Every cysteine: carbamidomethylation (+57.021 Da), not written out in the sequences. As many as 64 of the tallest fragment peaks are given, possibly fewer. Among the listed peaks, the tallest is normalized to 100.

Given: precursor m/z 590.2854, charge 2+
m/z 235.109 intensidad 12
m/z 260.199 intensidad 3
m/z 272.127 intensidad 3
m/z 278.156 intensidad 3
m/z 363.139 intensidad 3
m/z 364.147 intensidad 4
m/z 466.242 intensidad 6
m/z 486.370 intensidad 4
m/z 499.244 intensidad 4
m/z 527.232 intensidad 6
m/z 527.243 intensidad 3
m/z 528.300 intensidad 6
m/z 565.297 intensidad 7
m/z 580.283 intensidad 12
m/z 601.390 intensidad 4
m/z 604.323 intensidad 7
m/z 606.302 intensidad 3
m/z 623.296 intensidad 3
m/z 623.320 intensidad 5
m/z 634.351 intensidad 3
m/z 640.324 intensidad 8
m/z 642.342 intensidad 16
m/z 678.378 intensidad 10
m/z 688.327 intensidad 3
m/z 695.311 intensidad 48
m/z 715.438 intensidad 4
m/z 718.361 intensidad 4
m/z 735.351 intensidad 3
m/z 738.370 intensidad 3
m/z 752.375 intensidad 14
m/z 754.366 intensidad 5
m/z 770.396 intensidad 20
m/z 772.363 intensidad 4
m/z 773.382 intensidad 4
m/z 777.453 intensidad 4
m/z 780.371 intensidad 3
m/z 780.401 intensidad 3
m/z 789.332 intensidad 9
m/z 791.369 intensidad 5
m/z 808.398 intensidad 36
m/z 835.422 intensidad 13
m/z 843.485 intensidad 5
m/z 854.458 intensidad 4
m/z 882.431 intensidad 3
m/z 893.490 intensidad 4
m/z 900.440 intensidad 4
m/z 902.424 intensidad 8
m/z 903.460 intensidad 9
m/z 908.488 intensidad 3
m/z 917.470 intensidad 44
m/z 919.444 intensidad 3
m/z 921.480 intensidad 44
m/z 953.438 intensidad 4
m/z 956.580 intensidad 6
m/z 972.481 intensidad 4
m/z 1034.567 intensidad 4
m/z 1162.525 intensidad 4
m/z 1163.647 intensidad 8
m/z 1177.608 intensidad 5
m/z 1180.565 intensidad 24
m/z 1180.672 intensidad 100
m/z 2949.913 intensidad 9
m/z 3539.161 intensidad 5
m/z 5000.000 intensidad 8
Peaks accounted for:
917.470	y7
770.396	y6
642.342	y5
235.109	a2
789.332	b6
902.424	b7
528.300	y4
900.440	y7-NH3
278.156	y2
Proposed peptide: DFFQNHLMK
Posterior probability: 0.99
Other possibilities: n/a
Molecular formula: C54H78N14O14S
Calculated monoisotopic mass: 1178.5543 Da
Precursor mass error: +1.7 ppm
Observed mass: 1178.556 Da
Residues whose order the peaks leave open: D1-F2, M8-K9

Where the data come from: Sample organism: Adineta vaga. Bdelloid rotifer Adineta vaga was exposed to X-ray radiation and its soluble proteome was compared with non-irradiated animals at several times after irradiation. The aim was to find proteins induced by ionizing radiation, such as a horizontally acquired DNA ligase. Recorded for this sample: material: whole animal soluble protein extract. enzyme=trypsin. The experiment used timsTOF Pro as its mass spectrometer.